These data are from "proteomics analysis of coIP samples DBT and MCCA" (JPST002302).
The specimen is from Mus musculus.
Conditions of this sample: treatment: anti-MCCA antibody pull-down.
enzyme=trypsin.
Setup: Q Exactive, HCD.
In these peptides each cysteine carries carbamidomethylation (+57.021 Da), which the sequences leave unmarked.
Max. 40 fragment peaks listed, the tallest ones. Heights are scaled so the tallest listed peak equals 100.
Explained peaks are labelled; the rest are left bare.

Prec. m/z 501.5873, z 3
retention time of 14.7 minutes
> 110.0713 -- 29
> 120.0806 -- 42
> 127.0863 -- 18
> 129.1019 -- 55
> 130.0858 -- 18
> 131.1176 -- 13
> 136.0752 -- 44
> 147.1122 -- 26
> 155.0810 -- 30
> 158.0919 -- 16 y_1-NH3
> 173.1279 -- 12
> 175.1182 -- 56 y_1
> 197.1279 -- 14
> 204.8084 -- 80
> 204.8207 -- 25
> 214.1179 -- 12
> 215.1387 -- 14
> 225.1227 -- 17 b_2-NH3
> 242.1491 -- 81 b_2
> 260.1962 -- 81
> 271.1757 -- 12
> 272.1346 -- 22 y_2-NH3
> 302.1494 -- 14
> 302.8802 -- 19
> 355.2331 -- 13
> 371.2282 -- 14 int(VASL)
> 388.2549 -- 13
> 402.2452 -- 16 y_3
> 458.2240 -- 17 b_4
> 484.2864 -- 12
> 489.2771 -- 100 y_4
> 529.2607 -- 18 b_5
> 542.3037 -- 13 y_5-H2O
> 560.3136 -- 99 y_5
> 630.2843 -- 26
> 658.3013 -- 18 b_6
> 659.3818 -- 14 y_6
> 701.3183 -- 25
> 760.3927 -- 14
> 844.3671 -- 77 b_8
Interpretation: (+42.01)-KATDAEADVASLNR
Probability correct: 50%